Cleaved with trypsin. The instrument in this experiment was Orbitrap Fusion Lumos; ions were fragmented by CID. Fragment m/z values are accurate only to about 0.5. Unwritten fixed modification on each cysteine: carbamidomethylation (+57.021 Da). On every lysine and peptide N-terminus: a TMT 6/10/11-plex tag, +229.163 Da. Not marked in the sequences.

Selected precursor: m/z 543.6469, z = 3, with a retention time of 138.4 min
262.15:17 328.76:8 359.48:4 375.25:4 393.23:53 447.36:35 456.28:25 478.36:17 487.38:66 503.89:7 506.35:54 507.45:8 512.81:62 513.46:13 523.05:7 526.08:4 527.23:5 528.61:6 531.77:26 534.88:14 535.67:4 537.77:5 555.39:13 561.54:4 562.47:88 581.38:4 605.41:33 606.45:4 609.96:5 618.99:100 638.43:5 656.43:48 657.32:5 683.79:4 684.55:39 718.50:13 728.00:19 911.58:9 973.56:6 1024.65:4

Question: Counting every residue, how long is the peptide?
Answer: Residue count: 13.

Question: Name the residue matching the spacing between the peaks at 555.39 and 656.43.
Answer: A gap of 101.04 fits threonine (T), residue mass 101.05.

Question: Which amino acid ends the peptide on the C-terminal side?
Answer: Arginine (R).

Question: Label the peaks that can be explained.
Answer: {"y2": 262.15, "y3": 393.23, "y4": 506.35, "y5": 605.41, "y6": 718.50, "y9": 973.56, "y9 2+": 487.38, "b2": 456.28, "b3": 555.39, "b4": 656.43, "b7": 911.58, "b8": 1024.65, "b8 2+": 512.81, "b9 2+": 562.47, "b10 2+": 618.99, "b11 2+": 684.55, "b12 2+": 728.00, "y3-H2O": 375.25, "y9-H2O 2+": 478.36, "b4-H2O": 638.43, "b7-H2O 2+": 447.36, "b8-H2O 2+": 503.89, "b10-H2O 2+": 609.96, "y4 isotope": 507.45, "y5 isotope": 606.45, "b4 isotope": 657.32}

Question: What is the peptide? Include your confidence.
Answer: EPVTPSALVLMSR (very high, 99%)

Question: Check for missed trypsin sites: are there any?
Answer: No, none.

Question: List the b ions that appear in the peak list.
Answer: b2, b3, b4, b7, b8, b9, b10, b11 and b12.